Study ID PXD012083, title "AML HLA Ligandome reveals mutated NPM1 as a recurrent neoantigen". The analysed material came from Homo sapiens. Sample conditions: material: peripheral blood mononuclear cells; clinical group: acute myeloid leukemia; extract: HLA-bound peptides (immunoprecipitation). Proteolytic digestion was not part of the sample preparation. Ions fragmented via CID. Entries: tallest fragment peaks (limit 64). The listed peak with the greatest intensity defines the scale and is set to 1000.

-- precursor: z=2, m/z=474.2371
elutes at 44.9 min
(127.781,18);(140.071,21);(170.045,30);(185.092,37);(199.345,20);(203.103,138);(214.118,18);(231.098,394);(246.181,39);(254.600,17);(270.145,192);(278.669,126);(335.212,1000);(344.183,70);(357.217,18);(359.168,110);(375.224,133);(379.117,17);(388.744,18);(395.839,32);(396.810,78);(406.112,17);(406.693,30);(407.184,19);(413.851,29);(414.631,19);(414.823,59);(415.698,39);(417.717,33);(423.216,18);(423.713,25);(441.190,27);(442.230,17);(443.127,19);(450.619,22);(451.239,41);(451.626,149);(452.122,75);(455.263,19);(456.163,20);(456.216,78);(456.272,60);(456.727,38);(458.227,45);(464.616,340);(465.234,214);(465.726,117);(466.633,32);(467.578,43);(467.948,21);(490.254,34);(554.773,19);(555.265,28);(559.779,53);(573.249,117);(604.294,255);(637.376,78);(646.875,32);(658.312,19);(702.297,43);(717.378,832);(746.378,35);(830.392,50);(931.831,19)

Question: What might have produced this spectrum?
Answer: TELNDEKV
Reliability: confident, 99%

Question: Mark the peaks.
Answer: y(2) = 246.18; y(3) = 375.22; y(4) = 490.25; y(5) = 604.29; y(6) = 717.38; y(7)++ = 423.71; b(2) = 231.10; b(3) = 344.18; b(4) = 458.23; b(5) = 573.25; b(6) = 702.30; b(7) = 830.39; b(7)++ = 415.70; y(3)-H2O = 357.22; b(7)-H2O++ = 406.69; b(7)-NH3++ = 407.18; a(2) = 203.10; precursor-H2O++ = 465.23; precursor-NH3++ = 465.73